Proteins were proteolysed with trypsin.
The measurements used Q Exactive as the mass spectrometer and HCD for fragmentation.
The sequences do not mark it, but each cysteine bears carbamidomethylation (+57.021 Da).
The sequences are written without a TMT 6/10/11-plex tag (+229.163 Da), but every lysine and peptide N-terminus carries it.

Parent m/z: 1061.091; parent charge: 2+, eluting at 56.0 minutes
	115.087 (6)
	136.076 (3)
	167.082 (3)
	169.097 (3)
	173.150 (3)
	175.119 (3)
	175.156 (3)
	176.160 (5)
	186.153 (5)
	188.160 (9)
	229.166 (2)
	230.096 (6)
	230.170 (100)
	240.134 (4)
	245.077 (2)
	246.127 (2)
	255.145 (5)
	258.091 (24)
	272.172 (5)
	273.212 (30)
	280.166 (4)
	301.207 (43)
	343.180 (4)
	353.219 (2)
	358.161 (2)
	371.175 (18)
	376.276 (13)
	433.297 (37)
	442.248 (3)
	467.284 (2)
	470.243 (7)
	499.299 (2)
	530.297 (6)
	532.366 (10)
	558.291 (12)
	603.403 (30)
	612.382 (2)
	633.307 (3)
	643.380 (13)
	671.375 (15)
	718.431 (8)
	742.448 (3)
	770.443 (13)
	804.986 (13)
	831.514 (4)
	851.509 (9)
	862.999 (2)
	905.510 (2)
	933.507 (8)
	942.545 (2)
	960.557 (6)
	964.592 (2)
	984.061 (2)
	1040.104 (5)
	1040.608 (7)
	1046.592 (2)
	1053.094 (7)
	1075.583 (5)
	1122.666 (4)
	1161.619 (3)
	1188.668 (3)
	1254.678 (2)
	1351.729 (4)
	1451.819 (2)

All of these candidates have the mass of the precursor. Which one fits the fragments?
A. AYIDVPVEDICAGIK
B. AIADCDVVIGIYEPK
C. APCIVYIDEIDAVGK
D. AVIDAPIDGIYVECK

Best fit: C
b and y ion matches: 2 for A, 2 for B, 17 for C and 2 for D.

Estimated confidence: 0.99
Fragment ions: 136.076 (Y immonium); 230.096 (int. PC-CO); 230.170 (intact tag); 245.077 (int. DE); 258.091 (int. PC); 273.212 (a1); 301.207 (b1); 358.161 (int. IDE); 371.175 (int. PCI); 376.276 (y1); 433.297 (y2); 470.243 (int. PCIV); 530.297 (a3); 532.366 (y3); 558.291 (b3); 603.403 (y4); 633.307 (int. PCIVY); 643.380 (a4); 671.375 (b4); 718.431 (y5); 742.448 (a5); 770.443 (b5); 831.514 (y6); 905.510 (a6); 933.507 (b6); 942.545 (y7-H2O); 960.557 (y7); 1046.592 (b7); 1075.583 (y8); 1161.619 (b8); 1188.668 (y9); 1351.729 (y10)